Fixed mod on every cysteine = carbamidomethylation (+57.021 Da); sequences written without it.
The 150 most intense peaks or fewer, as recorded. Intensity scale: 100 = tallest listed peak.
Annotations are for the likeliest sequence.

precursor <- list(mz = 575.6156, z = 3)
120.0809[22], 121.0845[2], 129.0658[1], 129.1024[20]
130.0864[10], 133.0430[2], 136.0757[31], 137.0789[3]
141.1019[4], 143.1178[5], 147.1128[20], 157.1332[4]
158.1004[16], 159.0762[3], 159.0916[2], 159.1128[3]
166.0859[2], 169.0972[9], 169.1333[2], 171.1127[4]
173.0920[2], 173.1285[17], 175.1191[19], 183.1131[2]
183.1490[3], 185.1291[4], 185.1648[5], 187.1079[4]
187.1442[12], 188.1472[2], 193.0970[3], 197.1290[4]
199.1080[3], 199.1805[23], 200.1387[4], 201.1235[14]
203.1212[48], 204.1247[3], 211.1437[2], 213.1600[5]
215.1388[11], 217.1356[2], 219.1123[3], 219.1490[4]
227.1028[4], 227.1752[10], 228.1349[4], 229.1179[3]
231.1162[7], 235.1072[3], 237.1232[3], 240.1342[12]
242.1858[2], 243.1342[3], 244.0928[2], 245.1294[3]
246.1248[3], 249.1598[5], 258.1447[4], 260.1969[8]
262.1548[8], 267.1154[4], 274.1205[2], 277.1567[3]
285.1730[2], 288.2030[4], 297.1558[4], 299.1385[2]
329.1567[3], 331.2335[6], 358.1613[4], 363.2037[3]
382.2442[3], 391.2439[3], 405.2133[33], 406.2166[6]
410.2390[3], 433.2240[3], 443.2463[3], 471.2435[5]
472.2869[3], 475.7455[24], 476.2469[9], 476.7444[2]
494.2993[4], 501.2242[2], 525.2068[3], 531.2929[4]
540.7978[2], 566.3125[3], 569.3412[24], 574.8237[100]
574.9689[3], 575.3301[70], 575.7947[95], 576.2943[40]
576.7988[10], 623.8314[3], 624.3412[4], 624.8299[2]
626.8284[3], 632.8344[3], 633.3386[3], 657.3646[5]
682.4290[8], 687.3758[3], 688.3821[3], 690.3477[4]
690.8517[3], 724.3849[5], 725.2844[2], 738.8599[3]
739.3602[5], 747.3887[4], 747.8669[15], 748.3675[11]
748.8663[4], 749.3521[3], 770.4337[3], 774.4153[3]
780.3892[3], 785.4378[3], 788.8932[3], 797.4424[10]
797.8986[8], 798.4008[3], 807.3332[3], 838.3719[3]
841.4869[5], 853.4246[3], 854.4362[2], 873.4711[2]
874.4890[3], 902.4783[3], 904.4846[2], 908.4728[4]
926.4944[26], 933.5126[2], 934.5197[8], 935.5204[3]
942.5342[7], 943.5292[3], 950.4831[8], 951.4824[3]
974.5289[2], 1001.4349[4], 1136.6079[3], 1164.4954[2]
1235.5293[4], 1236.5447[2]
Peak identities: 203.1212 a2; 136.0757 imm. Y; 129.1024 y1-18; 147.1128 y1; 747.8669 y13^2; 748.3675 y13^2 13C; 130.0864 y1-17; 260.1969 y2; 942.5342 y8; 231.1162 b2; 331.2335 y3; 841.4869 y7; 657.3646 y5; 739.3602 y13-17^2; 748.8663 y13^2 13C2; 494.2993 y4; 690.3477 y12^2; 531.2929 y9-18^2; 633.3386 y11^2 13C; 943.5292 y8 13C; 738.8599 y13-18^2; 137.0789 imm. Y 13C; 690.8517 y12^2 13C; 1136.6079 y10; 632.8344 y11^2; 204.1247 a2 13C; 623.8314 y11-18^2; 788.8932 y14-17^2; 770.4337 y6; 242.1858 y2-18
Peptide call: MVDDQGHTALYYALK
Match confidence: 0.99
Next best: none found
Mods: none
Elemental formula: C77H117N19O24S
Mass error: +0.6 ppm
Matched intensity: 21%
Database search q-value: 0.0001
Protein match: Ankyrin repeat protein 1 (GL50803_00137703, A8B7V7)
Protein's organism: Giardia intestinalis
Precursor neutral mass: 1723.825 Da

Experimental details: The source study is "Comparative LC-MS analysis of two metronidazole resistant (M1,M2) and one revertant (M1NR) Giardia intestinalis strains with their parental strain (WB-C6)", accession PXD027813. Species: Giardia lamblia ATCC 50803. Proteomic comparison of two UV-mutagenesis-derived, in vitro selected metronidazole-resistant Giardia intestinalis lines (M1, M2) and a spontaneous sensitive revertant (M1NR) with their parental line WB-C6, to find changes underlying metronidazole resistance. Four replicates per line were grown without metronidazole; M1 was also grown with 20 µM metronidazole. Conditions of this sample: material: trophozoite cells; medium: TYI-S-33; strain: WB-C6; genotype: parental, metronidazole sensitive. The digest was prepared with trypsin. Instrument = Q Exactive Plus; fragmentation = HCD.